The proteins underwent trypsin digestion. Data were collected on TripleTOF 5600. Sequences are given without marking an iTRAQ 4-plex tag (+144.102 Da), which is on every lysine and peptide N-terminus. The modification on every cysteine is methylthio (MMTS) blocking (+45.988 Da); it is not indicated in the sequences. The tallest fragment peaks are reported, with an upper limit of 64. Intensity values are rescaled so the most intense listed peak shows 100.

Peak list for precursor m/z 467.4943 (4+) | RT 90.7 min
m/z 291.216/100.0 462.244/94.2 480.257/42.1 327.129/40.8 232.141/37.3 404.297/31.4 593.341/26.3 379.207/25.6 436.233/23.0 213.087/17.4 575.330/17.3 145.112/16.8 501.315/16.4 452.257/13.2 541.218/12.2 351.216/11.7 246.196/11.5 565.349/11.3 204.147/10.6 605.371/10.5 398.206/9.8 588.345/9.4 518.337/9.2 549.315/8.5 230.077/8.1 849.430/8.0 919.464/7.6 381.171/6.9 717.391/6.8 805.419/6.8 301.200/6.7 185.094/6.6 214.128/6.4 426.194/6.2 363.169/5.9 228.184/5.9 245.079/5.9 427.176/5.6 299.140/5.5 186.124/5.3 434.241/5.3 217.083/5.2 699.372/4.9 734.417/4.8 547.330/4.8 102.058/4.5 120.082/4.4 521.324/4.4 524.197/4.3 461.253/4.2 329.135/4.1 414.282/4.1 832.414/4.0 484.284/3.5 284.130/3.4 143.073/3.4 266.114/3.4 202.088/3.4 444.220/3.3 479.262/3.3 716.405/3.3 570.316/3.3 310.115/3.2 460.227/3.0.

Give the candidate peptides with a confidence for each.
SFTLPDNVDESNIK
Match confidence: 99%

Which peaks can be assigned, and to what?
[(291.216, "y1"), (462.244, "b3-H2O"), (480.257, "b3"), (327.129, "int(PDN)"), (232.141, "b1"), (404.297, "y2"), (593.341, "b4"), (379.207, "b2"), (213.087, "int(PD)"), (575.330, "b4-H2O"), (501.315, "y3-NH3"), (452.257, "a3"), (351.216, "a2"), (565.349, "a4"), (204.147, "a1"), (605.371, "y4"), (588.345, "y4-NH3"), (518.337, "y3"), (230.077, "int(DN)"), (849.430, "y6"), (919.464, "b7"), (717.391, "y5-NH3"), (805.419, "b6"), (217.083, "int(ES)"), (734.417, "y5"), (120.082, "F immonium"), (832.414, "y6-NH3"), (716.405, "y5-H2O")]